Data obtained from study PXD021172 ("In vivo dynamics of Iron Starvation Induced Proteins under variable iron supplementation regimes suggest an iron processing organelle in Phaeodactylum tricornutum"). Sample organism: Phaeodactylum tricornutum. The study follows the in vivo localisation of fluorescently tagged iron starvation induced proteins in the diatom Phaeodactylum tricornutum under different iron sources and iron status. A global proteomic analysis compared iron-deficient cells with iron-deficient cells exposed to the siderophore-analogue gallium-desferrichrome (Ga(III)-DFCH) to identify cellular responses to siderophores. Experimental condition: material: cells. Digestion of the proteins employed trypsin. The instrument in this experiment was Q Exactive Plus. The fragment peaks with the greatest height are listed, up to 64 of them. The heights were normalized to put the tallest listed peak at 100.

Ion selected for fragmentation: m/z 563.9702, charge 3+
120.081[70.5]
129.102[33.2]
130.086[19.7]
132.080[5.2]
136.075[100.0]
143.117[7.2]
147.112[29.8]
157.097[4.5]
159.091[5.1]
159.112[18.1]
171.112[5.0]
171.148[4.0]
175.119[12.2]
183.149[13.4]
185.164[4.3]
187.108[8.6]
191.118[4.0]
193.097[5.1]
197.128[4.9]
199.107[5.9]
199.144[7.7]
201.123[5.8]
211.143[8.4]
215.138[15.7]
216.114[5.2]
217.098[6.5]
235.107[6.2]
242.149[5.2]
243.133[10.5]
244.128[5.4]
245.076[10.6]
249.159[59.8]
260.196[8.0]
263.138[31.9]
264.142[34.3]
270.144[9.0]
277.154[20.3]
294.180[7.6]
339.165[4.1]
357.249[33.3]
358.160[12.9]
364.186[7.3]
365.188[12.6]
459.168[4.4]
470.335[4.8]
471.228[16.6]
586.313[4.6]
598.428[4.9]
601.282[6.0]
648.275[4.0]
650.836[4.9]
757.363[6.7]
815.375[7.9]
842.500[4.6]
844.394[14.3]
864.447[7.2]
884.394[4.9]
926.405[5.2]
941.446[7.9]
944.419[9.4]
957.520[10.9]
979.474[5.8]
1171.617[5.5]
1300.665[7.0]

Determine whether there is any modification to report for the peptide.
None to report.

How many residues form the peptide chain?
Length: 14 residues.

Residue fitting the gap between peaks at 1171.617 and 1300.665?
The two peaks differ by 129.048; this matches glutamate (E), residue mass 129.043.

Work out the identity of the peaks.
y1 +K 147.11
y2 +I 260.20
y3 +P 357.25
y4 +I 470.34
y5 +K 598.43
y7 +ED 842.50
y8 +D 957.52
y10 +DV 1171.62
y10(2+) 586.31
y11 +E 1300.67
y11(2+) 650.84
b2 +IY 277.15
y1-H2O 129.10
y1-NH3 130.09
a2 249.16
int. IED 358.16
int. EDVD 459.17
immonium Y 136.08

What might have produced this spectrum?
IYIEDVDEDKIPIK
P(correct): 0.99

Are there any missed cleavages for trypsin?
The chain stayed uncut after K10, which makes 1.

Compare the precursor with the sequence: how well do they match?
Since the calculated m/z is 563.9697, the error works out to +0.9 ppm.